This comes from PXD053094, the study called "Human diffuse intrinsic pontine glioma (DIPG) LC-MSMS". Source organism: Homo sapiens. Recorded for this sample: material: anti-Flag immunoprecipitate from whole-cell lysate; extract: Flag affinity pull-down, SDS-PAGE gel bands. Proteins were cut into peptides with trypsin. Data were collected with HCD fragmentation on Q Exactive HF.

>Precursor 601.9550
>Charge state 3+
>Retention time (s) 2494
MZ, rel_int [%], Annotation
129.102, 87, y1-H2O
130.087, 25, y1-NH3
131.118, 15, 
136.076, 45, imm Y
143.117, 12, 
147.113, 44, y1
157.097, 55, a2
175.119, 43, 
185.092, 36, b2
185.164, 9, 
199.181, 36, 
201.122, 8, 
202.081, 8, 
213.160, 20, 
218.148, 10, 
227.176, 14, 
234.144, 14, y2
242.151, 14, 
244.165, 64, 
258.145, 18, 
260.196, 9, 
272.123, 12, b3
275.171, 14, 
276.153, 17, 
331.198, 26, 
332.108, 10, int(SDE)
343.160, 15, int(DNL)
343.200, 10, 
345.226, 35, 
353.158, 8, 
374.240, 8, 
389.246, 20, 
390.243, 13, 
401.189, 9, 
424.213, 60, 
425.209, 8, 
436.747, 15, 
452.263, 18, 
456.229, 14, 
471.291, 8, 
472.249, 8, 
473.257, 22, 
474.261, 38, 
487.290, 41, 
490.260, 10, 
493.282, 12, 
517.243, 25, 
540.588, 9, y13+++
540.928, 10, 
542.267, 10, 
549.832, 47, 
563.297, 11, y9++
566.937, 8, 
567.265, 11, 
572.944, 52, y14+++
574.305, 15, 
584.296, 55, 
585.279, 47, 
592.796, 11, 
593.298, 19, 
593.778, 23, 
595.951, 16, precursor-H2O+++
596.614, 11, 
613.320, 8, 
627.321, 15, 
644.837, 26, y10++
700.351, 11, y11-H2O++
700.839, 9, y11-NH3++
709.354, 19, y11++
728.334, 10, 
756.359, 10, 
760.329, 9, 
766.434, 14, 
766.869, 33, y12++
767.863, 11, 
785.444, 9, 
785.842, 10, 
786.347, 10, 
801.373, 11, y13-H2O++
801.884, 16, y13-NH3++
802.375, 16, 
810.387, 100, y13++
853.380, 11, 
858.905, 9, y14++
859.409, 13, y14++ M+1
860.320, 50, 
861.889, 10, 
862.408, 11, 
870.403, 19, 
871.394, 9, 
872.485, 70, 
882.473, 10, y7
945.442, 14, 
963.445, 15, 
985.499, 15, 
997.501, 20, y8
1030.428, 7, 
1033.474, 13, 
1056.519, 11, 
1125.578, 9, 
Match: SPSDEYKDNLH[Carbamidomethyl]QVSK [65%]; or none of these [35%]
Measured neutral mass: 1802.843 Da